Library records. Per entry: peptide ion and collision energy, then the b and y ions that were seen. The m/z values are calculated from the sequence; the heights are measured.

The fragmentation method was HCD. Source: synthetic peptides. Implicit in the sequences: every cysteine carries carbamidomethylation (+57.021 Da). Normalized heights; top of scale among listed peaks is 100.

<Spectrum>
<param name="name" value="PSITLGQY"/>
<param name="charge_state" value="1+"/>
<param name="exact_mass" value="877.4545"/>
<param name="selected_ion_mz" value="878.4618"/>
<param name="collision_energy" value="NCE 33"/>
<Mz>182.081 185.092 298.176 310.140 367.161 399.224 480.245 512.308 569.329 581.293 697.388</Mz>
<height>4 59 58 13 20 100 7 32 13 14 17</height>
<label>"y1" "b2" "b3" "y2" "y3" "b4" "y4" "b5" "b6" "y5" "b7"</label>
</Spectrum>

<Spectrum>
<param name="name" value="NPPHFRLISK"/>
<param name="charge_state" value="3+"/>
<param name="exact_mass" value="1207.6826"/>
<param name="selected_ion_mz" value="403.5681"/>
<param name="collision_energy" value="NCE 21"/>
<Mz>147.113 212.103 308.711 382.245 450.774 499.301 531.796 547.827 763.482</Mz>
<height>2 8 1 3 10 100 1 37 2</height>
<label>"y1" "b2" "y5^2+" "y6^2+" "y7^2+" "y8^2+" "b9^2+" "y9^2+" "y6"</label>
</Spectrum>

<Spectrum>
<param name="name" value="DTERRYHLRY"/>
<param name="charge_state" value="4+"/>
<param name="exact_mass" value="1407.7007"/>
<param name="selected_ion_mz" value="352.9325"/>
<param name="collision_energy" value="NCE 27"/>
<Mz>182.081 217.082 226.137 294.666 320.155 329.667 338.182 355.202 376.198 398.216 409.883 411.199 431.899 451.266 454.248 479.728 588.325</Mz>
<height>3 3 6 3 5 9 79 39 2 42 3 4 100 43 1 13 5</height>
<label>"y1" "b2" "y3^2+" "y4^2+" "b7^3+" "b5^2+" "y2" "y7^3+" "y5^2+" "y8^3+" "b9^3+" "b6^2+" "y9^3+" "y3" "y6^2+" "b7^2+" "y4"</label>
</Spectrum>

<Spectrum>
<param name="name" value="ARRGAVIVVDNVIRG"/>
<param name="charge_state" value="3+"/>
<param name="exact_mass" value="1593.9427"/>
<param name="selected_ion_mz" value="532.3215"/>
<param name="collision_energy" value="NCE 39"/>
<Mz>192.627 221.138 232.140 256.656 306.190 345.224 362.732 412.267 444.293 461.801 512.305 519.314 558.336 576.336 611.374 625.870 673.363 682.412 724.458 772.431 823.526 871.500</Mz>
<height>7 7 14 13 31 15 61 43 11 20 5 100 73 81 13 14 73 6 10 66 7 39</height>
<label>"b3^2+" "b4^2+" "y2" "b5^2+" "b6^2+" "y3" "b7^2+" "b8^2+" "y4" "b9^2+" "b5" "b10^2+" "y5" "b11^2+" "b6" "b12^2+" "y6" "b13^2+" "b7" "y7" "b8" "y8"</label>
</Spectrum>

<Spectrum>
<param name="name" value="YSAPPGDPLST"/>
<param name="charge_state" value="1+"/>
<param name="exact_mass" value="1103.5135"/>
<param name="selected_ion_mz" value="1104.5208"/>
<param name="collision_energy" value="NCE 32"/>
<Mz>417.234 419.193 532.261 573.267 686.336 688.294 783.388 854.425 898.430 985.463</Mz>
<height>13 2 1 1 13 6 100 6 2 1</height>
<label>"y4" "b4" "y5" "b6" "y7" "b7" "y8" "y9" "b9" "b10"</label>
</Spectrum>

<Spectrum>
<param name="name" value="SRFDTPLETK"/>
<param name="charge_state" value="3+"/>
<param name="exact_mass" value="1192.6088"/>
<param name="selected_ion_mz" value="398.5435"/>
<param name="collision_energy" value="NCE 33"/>
<Mz>147.113 244.140 248.160 294.174 377.203 391.209 490.287 506.236 587.340 607.283</Mz>
<height>51 21 44 22 17 10 34 100 30 30</height>
<label>"y1" "b2" "y2" "y5^2+" "y3" "b3" "y4" "b4" "y5" "b5"</label>
</Spectrum>

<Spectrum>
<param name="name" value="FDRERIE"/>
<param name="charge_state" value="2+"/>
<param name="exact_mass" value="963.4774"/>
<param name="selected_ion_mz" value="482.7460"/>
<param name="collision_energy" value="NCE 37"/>
<Mz>148.060 261.145 263.103 351.698 352.677 409.219 417.246 419.204 546.288 548.246</Mz>
<height>30 15 9 100 83 16 21 11 30 9</height>
<label>"y1" "y2" "b2" "y5^2+" "b5^2+" "b6^2+" "y3" "b3" "y4" "b4"</label>
</Spectrum>

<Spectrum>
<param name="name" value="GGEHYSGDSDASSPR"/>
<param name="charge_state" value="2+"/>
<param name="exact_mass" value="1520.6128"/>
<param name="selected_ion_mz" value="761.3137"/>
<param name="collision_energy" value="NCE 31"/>
<Mz>175.119 272.172 359.204 381.152 446.236 517.273 544.215 631.247 632.300 639.771 688.269 704.292 719.332 732.803 803.295 834.359 891.380 978.412 1005.354 1076.392 1141.476 1163.424 1250.456 1278.535</Mz>
<height>2 6 5 50 4 27 36 15 3 55 2 3 25 5 9 8 31 100 9 3 70 2 2 2</height>
<label>"y1" "y2" "y3" "b4" "y4" "y5" "b5" "b6" "y6" "y12^2+" "b7" "y13^2+" "y7" "y14^2+" "b8" "y8" "y9" "y10" "b10" "b11" "y11" "b12" "b13" "y12"</label>
</Spectrum>

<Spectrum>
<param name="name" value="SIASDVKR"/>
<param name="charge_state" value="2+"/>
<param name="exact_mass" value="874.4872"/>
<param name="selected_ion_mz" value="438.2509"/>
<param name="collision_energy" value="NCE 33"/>
<Mz>175.119 201.123 272.160 302.674 303.214 338.193 394.735 402.282 517.309 604.341 675.378</Mz>
<height>20 19 3 4 3 8 1 16 8 26 100</height>
<label>"y1" "b2" "b3" "y5^2+" "y2" "y6^2+" "y7^2+" "y3" "y4" "y5" "y6"</label>
</Spectrum>

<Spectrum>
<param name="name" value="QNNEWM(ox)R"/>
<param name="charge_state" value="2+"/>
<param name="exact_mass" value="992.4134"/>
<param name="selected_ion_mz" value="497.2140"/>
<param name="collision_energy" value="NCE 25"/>
<Mz>175.119 243.109 322.154 376.163 433.185 508.234 637.276 751.319 865.362</Mz>
<height>32 17 58 14 3 100 36 54 17</height>
<label>"y1" "b2" "y2" "y5^2+" "y6^2+" "y3" "y4" "y5" "y6"</label>
</Spectrum>

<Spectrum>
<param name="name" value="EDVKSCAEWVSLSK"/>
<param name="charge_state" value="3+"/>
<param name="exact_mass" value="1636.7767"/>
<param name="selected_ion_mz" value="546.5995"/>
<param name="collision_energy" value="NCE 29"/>
<Mz>147.113 234.145 245.077 267.168 347.229 360.208 434.261 533.329 553.235 647.827 697.361 719.409 754.874 790.340 848.451 1105.462 1166.551</Mz>
<height>18 41 6 2 16 10 100 93 2 15 11 84 7 6 26 2 5</height>
<label>"y1" "y2" "b2" "y5^2+" "y3" "y6^2+" "y4" "y5" "b9^2+" "y11^2+" "y12^2+" "y6" "y13^2+" "b7" "y7" "b9" "y10"</label>
</Spectrum>

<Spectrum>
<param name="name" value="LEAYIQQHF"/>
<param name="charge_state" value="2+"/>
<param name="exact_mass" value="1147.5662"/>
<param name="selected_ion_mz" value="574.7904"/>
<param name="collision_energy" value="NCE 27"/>
<Mz>166.086 243.134 303.145 314.171 336.677 418.208 431.204 453.727 477.234 492.251 518.248 559.262 672.346 835.410 906.447 983.495 1035.489</Mz>
<height>33 66 13 24 4 3 8 3 5 4 3 16 35 34 100 3 18</height>
<label>"y1" "b2" "y2" "b3" "y5^2+" "y6^2+" "y3" "y7^2+" "b4" "b8^2+" "y8^2+" "y4" "y5" "y6" "y7" "b8" "y8"</label>
</Spectrum>

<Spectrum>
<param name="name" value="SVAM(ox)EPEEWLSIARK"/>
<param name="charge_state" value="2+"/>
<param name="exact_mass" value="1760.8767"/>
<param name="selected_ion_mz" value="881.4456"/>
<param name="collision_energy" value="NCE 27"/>
<Mz>147.113 187.108 258.145 303.214 374.251 405.180 487.335 534.223 574.367 614.838 631.276 679.359 687.451 752.877 760.318 788.395 808.393 837.930 873.531 889.361 1002.573 1075.440 1131.616 1188.524 1228.668 1275.556 1357.711 1504.746 1575.784</Mz>
<height>3 9 15 4 11 15 7 14 24 19 1 4 11 23 2 65 3 5 15 5 9 2 5 3 100 1 23 5 5</height>
<label>"y1" "b2" "b3" "y2" "y3" "b4" "y4" "b5" "y5" "y10^2+" "b6" "y11^2+" "y6" "y12^2+" "b7" "y13^2+" "b14^2+" "y14^2+" "y7" "b8" "y8" "b9" "y9" "b10" "y10" "b11" "y11" "y12" "y13"</label>
</Spectrum>

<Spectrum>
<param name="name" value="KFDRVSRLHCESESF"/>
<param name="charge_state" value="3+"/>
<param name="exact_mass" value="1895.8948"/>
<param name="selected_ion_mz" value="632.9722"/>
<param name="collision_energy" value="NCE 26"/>
<Mz>166.086 253.118 570.325 650.341 714.862 758.378 822.899 866.415 884.907</Mz>
<height>67 58 12 2 15 12 100 50 5</height>
<label>"y1" "y2" "b9^2+" "b10^2+" "b11^2+" "b12^2+" "b13^2+" "b14^2+" "y14^2+"</label>
</Spectrum>